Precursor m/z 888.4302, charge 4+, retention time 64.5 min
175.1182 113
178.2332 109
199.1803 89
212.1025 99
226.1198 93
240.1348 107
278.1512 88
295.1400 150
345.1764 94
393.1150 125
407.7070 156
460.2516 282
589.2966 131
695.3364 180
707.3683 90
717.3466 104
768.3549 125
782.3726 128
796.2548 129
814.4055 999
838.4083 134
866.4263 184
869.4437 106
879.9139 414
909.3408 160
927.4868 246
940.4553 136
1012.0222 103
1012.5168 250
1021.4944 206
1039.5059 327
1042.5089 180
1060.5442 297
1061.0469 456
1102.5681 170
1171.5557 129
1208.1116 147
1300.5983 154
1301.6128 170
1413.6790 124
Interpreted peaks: 175.1182 [y1 +R]; 460.2516 [y4 +PTS]; 589.2966 [y5 +E]; 717.3466 [y6 +Q]; 814.4055 [y7 +P]; 407.7070 [y7++]; 927.4868 [y8 +L]; 1042.5089 [y9 +D]; 1171.5557 [y10 +E]; 1300.5983 [y11 +E]; 1413.6790 [y12 +L]; 869.4437 [y15++ +PVK]; 1012.0222 [y18++ +PST]; 1060.5442 [y19++ +P]; 707.3683 [y19+++]; 345.1764 [b3 +EKS]; 782.3726 [b7]; 1039.5059 [b10 +SAV]; 240.1348 [b2-H2O]; 1021.4944 [b10-H2O]; 212.1025 [internal PN]; 226.1198 [internal PQ]; 393.1150 [internal PNT(ph)]; 1061.0469 [y19++ isotope]; 1301.6128 [y11 isotope]
Possible identities:
* EKSPPDQSAVPNT(ph)PPSTPVKLEEDLPQEPTSR: 95%
PTMs: phosphorylation on T13; Monoisotopic mass: 3549.6876 Da; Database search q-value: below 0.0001; Observed mass: 3549.692 Da; Residues whose order the peaks leave open: E1-S3, P4-Q7, S8-V10, P11-T13, P15-T17, P18-K20, P29-S31

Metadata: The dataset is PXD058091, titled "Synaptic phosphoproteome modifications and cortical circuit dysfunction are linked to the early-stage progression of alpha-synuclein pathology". Sample origin: Mus musculus. The sample: strain: C57; material: sensorimotor cortex homogenate; treatment: alpha-synuclein preformed fibrils; time: 3 months post-injection; extract: phosphopeptide enrichment (PolyMAC). Cleavage enzyme: trypsin. Tandem mass spectra were obtained on Orbitrap Fusion Lumos by means of HCD fragmentation.